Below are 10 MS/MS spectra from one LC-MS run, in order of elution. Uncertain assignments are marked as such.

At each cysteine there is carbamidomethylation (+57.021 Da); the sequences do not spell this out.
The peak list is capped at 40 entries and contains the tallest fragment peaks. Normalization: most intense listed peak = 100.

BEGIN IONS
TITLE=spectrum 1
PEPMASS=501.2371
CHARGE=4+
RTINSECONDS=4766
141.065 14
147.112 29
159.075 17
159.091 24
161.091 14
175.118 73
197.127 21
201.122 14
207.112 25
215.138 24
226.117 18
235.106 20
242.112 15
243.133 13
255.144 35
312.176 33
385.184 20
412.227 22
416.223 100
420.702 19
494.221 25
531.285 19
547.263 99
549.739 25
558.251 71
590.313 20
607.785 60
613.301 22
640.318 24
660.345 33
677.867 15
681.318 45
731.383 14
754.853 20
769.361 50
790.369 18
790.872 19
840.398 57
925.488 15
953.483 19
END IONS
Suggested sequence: TSAYAFFVQTCREEHR
Assignment confidence: high, 90%
Monoisotopic mass: 2000.9163 Da; Precursor mass error: +1.5 ppm; Protein's organism: Sparus aurata
Marked peaks: {"161.091": "a2+", "175.118": "y1+", "242.112": "b3-H2O+", "312.176": "y2+", "494.221": "b5+", "549.739": "y8-NH3++", "558.251": "y8++", "607.785": "y9++", "681.318": "y10++", "754.853": "y11++", "790.369": "y12++", "790.872": "y12++ isotope"}

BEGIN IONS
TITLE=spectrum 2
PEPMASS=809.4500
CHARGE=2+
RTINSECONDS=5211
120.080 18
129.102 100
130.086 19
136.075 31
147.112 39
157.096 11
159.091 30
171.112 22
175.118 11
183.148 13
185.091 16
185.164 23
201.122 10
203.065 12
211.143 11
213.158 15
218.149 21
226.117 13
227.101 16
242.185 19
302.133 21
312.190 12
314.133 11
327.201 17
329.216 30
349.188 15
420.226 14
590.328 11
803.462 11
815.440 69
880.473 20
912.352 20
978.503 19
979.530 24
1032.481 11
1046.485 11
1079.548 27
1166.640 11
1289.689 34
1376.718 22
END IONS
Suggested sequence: KLSPITYPQGLAMAK
Assignment confidence: high, 90%
Monoisotopic mass: 1616.8960 Da; Precursor mass error: -6.5 ppm; Protein's organism: Sparus aurata
Marked peaks: {"129.102": "y1-H2O+", "130.086": "y1-NH3+", "136.075": "Imm-Y", "147.112": "y1+", "157.096": "SP-CO internal", "171.112": "GL internal", "183.148": "PI-CO internal", "185.091": "SP internal", "201.122": "y2-NH3+", "211.143": "PI internal", "218.149": "y2+", "226.117": "PQ internal", "242.185": "b2+", "312.190": "b3-NH3+", "329.216": "b3+", "349.188": "y3+", "420.226": "y4+", "590.328": "y6+", "803.462": "b7+", "815.440": "y8+", "978.503": "y9+", "1079.548": "y10+", "1289.689": "y12+", "1376.718": "y13+"}

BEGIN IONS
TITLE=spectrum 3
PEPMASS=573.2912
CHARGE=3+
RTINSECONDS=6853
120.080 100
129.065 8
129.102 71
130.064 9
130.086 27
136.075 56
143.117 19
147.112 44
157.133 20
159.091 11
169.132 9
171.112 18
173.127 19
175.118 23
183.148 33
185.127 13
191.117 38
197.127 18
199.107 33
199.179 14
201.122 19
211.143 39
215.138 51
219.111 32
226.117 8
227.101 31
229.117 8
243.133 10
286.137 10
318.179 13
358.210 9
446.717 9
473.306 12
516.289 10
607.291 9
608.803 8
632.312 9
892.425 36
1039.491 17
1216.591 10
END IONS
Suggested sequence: ELPEPLFPYSHFNK
Assignment confidence: high, 90%
Monoisotopic mass: 1716.8512 Da; Precursor mass error: +0.4 ppm; Protein's organism: Sparus aurata
Marked peaks: {"120.080": "Imm-F", "129.102": "y1-H2O+", "130.086": "y1-NH3+", "136.075": "Imm-Y", "147.112": "y1+", "215.138": "a2+", "243.133": "b2+", "358.210": "PLF internal", "446.717": "y7++", "632.312": "y5+", "892.425": "y7+", "1039.491": "y8+"}

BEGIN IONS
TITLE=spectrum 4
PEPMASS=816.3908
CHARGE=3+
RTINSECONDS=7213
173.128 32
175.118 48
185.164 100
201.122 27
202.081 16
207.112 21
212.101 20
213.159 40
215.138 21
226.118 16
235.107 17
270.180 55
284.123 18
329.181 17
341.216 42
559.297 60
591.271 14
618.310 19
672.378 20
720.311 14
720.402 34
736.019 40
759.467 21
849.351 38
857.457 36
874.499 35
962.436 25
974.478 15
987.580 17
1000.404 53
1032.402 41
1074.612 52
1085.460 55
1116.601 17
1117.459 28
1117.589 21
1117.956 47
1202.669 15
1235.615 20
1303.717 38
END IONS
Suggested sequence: KMQQNIQDLEEQLEEEESAR
Assignment confidence: high, 90%
Monoisotopic mass: 2446.1282 Da; Precursor mass error: +9.1 ppm; Protein's organism: Sparus aurata
Marked peaks: {"175.118": "y1+", "591.271": "y5+", "720.311": "y6+", "849.351": "y7+", "962.436": "y8+"}

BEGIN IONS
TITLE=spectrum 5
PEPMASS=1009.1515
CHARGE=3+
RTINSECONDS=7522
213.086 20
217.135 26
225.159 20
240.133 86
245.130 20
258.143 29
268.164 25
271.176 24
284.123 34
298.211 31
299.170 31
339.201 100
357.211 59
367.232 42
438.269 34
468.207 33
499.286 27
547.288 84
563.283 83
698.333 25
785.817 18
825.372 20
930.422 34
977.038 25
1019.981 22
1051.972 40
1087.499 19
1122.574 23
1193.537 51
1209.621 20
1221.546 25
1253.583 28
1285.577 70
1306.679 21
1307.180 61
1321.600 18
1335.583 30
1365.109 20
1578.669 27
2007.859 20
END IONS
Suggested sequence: VVVSAPSPDAPMFVM[Oxidation]GVNEEKYDPATMK
Assignment confidence: moderate, 65%
Alternative assignments: VVVSAPSPDAPM[Oxidation]FVMGVNEEKYDPATMK [very low, 25%]
Protein's organism: Sparus aurata
Marked peaks (first sequence): {"240.133": "VSA-H2O internal", "258.143": "VSA internal", "284.123": "PDA internal", "298.211": "b3+", "357.211": "VVSA internal", "367.232": "b4-H2O+", "438.269": "b5-H2O+", "468.207": "PSPDA internal", "547.288": "y5+", "825.372": "y7+", "1019.981": "y18-CH4SO++", "1051.972": "y18++", "1087.499": "y19++", "1193.537": "y21++", "1253.583": "y23-CH4SO++", "1285.577": "y23++"}

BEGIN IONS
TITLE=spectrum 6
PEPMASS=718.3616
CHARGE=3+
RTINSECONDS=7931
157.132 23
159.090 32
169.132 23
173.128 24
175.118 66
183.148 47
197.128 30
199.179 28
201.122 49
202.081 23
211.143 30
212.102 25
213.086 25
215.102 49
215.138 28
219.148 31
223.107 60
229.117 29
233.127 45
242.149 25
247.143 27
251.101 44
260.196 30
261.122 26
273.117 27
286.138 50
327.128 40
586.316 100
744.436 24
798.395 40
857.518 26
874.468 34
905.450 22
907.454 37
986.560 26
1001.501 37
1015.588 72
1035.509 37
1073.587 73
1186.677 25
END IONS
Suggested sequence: YPLAVRPFYTM[Oxidation]PDPNDLK
Assignment confidence: low, 60%
Alternative assignments: none of these [low, 40%]
Marked peaks: {"233.127": "a2+", "260.196": "y2+", "261.122": "b2+", "586.316": "y5+", "798.395": "y7+"}

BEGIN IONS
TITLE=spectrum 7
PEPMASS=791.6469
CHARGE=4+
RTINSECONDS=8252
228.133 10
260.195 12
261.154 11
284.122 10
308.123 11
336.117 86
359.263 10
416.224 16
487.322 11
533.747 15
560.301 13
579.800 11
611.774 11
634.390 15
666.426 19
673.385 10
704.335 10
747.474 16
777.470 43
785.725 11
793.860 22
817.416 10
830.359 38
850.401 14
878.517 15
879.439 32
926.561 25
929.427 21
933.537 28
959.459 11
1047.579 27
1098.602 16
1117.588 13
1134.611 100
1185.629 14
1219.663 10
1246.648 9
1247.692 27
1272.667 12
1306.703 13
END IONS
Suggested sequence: QDIVHQLLGNGACPDATTSSGYTPLHLAAR
Assignment confidence: low, 60%
Alternative assignments: none of these [low, 40%]
Marked peaks: {"284.122": "PDA internal", "308.123": "SGY internal", "579.800": "b11-NH3++", "704.335": "b6-NH3+", "777.470": "y7+", "817.416": "b7-NH3+", "878.517": "y8+", "879.439": "y17++", "959.459": "y18++", "1098.602": "y10+", "1185.629": "y11+", "1246.648": "b12+", "1272.667": "y12+"}

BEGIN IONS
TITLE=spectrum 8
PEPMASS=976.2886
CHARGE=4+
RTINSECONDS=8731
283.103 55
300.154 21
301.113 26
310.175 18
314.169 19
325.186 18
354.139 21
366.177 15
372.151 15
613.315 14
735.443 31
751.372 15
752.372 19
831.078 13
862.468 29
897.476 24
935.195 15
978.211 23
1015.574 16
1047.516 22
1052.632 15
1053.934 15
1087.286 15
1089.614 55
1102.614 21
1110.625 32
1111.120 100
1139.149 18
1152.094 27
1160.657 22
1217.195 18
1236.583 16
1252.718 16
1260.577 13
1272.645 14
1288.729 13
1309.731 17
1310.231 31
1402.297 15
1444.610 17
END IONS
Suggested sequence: EGNANGTTLLEALDAIVPPSRPTDKPLRLPLQDVYK
Assignment confidence: low, 60%
Alternative assignments: none of these [low, 40%]
Marked peaks: {"283.103": "b3-H2O+", "300.154": "ALD internal", "301.113": "b3+", "310.175": "y2+", "314.169": "LEA internal", "354.139": "b4-H2O+", "372.151": "b4+", "735.443": "y12++", "862.468": "y7+", "1015.574": "y27+++", "1110.625": "y19++", "1272.645": "b25-NH3++", "1309.731": "y23++", "1310.231": "y23++ isotope"}

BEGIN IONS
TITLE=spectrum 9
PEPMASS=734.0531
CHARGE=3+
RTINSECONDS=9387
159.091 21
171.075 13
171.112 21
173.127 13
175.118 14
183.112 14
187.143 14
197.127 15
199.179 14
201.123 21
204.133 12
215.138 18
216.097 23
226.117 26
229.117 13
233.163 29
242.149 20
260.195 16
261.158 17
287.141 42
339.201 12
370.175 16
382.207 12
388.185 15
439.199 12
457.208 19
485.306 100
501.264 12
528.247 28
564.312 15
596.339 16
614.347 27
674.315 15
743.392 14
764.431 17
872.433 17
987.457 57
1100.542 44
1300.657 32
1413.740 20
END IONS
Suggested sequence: [Acetyl]-MITSAAGIISLLDEEEPQLK
Assignment confidence: very high, 99%
Monoisotopic mass: 2199.1345 Da; Precursor mass error: +1.4 ppm; Protein's organism: Sparus aurata
Marked peaks: {"171.112": "GI internal", "173.127": "IS-CO internal", "183.112": "IS-H2O internal", "187.143": "IT-CO internal", "197.127": "IT-H2O internal", "201.123": "IS internal", "215.138": "IT internal", "226.117": "PQ internal", "229.117": "LD internal", "242.149": "QL internal", "260.195": "y2+", "287.141": "b2+", "339.201": "PQL internal", "370.175": "b3-H2O+", "388.185": "b3+", "457.208": "b4-H2O+", "485.306": "y4+", "528.247": "b5-H2O+", "596.339": "y5-H2O+", "614.347": "y5+", "674.315": "b7+", "743.392": "y6+", "872.433": "y7+", "987.457": "y8+", "1100.542": "y9+", "1300.657": "y11+", "1413.740": "y12+"}

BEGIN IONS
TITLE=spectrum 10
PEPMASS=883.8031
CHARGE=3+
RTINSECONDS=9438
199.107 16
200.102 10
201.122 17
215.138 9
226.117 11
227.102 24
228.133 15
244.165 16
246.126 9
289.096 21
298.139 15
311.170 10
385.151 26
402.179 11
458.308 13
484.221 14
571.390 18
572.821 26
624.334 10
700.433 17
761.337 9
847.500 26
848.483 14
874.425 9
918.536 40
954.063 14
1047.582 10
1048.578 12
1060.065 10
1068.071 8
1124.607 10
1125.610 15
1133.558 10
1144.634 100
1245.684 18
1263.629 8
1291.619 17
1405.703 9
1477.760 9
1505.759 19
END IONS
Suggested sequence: GACILNMLRDFLTPEAFEIGIIR
Assignment confidence: very high, 99%
Monoisotopic mass: 2648.3819 Da; Precursor mass error: +2.1 ppm; Protein's organism: Sparus aurata
Marked peaks: {"199.107": "TP internal", "215.138": "LT internal", "227.102": "PE internal", "228.133": "LN internal", "289.096": "b3+", "298.139": "PEA internal", "402.179": "b4+", "458.308": "y4+", "571.390": "y5+", "572.821": "y10++", "700.433": "y6+", "847.500": "y7+", "918.536": "y8+", "1047.582": "y9+", "1048.578": "y9+ isotope", "1068.071": "y18++", "1124.607": "y19++", "1144.634": "y10+", "1245.684": "y11+", "1263.629": "a11+", "1291.619": "b11+", "1477.760": "a13+", "1505.759": "b13+"}

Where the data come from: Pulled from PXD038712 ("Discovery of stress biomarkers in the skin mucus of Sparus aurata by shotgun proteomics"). Sample from Sparus aurata. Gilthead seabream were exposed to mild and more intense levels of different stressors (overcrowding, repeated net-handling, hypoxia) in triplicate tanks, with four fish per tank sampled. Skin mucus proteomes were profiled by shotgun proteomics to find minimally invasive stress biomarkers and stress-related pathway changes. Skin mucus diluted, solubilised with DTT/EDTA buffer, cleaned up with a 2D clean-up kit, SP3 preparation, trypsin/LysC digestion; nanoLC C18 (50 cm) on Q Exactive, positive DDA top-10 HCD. Sample details: material: skin mucus; treatment: hypoxia. The enzyme used for digestion was trypsin. Recorded on Q Exactive.